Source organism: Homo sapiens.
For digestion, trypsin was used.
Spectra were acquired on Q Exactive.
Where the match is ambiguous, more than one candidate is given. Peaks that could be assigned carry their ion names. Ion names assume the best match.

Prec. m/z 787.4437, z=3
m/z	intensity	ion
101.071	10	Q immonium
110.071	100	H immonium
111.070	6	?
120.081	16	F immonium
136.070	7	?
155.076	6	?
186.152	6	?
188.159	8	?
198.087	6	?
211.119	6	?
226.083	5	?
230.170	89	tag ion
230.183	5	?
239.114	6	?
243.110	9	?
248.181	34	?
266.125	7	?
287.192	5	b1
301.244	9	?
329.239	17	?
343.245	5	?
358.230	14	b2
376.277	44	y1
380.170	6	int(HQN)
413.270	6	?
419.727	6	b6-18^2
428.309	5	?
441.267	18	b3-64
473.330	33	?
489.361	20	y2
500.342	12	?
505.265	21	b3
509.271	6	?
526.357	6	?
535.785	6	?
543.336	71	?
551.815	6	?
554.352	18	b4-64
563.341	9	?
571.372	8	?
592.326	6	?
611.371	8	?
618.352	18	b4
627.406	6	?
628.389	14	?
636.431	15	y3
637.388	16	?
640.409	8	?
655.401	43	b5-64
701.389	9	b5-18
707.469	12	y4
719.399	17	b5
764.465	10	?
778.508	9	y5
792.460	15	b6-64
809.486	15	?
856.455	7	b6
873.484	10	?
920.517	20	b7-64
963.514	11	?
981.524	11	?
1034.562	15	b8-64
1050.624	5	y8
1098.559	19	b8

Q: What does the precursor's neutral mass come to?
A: The neutral mass is 2359.309 Da, from (m/z − 1.00728) × 3.

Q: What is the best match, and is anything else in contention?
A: (+229.16)-GAM(+15.99)ITHQNIVSNAAAFLK(+229.16)
Chance of being right: 99%

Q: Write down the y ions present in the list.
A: y1, y2, y3, y4, y5 and y8.

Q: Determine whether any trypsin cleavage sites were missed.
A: Missed sites: 0.

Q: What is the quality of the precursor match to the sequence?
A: Theoretical m/z 787.4435; mass error +0.2 ppm.